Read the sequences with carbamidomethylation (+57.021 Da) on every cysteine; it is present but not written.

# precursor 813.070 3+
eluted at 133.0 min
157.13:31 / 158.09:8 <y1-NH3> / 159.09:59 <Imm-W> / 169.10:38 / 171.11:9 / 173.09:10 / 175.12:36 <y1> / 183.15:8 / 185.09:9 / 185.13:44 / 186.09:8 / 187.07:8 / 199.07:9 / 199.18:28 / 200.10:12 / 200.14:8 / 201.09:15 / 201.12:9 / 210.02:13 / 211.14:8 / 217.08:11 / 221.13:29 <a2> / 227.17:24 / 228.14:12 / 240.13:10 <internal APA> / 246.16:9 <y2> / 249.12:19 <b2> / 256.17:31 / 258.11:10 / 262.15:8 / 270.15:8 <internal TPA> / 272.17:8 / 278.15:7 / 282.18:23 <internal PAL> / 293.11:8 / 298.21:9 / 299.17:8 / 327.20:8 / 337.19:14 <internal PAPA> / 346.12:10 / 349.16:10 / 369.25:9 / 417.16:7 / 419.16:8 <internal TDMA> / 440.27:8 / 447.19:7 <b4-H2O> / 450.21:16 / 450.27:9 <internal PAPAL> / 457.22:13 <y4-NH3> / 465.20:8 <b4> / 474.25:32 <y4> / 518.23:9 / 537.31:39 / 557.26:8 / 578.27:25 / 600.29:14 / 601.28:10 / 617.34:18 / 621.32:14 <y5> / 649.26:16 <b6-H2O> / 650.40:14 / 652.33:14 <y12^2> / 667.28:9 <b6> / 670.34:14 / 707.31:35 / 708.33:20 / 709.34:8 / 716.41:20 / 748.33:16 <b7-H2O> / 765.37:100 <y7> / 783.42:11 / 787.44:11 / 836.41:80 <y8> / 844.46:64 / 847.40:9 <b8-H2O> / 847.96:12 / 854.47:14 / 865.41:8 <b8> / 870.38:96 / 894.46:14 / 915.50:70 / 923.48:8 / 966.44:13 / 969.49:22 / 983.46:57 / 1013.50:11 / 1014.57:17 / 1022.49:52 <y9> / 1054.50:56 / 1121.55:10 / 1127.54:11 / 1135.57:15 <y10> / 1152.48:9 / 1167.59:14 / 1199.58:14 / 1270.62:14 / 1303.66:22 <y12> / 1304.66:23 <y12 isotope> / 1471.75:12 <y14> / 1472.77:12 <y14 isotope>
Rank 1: TFTDMAVVTPAPALWAGSFPMAR 99%
Molecular formula: C112H169N27O30S2
Calculated monoisotopic mass: 2436.1970 Da
Matched intensity: 36%
Cleavages seen: 14 of 22
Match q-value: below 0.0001
Protein: Methyltransferase type 11 domain-containing protein (SPO0072, Q5LWM1)
Location: 50-72
Species: Ruegeria pomeroyi
Observed mass: 2436.188 Da

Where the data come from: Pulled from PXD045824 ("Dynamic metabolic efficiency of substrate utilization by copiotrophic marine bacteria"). Organisms in this study: Alteromonas macleodii and Ruegeria pomeroyi DSS-3. Sample conditions: strain: DSS-3; material: cells; medium: glucose + acetate. Digest: trypsin. The measurements were made on Orbitrap Fusion.